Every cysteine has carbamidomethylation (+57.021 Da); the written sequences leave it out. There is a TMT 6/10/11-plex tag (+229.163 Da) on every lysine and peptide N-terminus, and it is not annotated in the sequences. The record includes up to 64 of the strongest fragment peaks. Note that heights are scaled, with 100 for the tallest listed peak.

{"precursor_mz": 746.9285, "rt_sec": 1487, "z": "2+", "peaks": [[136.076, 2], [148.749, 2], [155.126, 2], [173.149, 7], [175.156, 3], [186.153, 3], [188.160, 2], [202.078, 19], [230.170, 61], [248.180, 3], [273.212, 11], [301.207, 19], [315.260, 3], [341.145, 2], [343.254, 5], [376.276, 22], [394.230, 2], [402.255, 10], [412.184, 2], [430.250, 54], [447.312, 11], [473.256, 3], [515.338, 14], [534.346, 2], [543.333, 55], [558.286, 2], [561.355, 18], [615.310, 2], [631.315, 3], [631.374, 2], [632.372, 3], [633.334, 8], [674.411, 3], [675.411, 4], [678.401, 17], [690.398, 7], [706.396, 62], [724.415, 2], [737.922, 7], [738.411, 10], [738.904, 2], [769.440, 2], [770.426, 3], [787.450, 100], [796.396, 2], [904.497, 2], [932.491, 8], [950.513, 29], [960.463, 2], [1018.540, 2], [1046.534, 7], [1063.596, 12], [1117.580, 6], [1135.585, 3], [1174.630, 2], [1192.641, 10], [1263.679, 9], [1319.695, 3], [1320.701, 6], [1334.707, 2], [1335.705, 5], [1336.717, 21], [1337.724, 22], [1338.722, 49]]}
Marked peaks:
136.076 immonium Y
230.170 intact tag
273.212 a1
301.207 b1
341.145 int PEN
376.276 y1
394.230 y5²⁺
402.255 a2
412.184 int PENA
430.250 b2
447.312 y2
515.338 a3
543.333 b3
561.355 y3
678.401 a4
690.398 y4
706.396 b4
737.922 precursor-H2O²⁺
738.411 precursor-NH3²⁺
769.440 y5-H2O
770.426 y5-NH3
787.450 y5
904.497 a6
932.491 b6
950.513 y6
1018.540 a7
1046.534 b7
1063.596 y7
1117.580 b8
1174.630 y8-H2O
1192.641 y8
Potential peptides:
1. AELYPENAK 0.90
Modified residues: only the fixed ones; Elemental formula: C62[13C]8H111N13[15N]2O20; Explained intensity: 73%; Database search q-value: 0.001; From protein: Histidine--tRNA ligase (EU348_15920, A0A411DQF3); Residues: 353-361; Measured neutral mass: 1491.842 Da; Termini: one end was not made by the enzyme

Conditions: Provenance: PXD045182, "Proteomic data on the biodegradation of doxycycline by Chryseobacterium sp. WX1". Taxonomy: Chryseobacterium sp. P567. Digestion enzyme: trypsin. Acquired on Orbitrap Exploris 480 with HCD.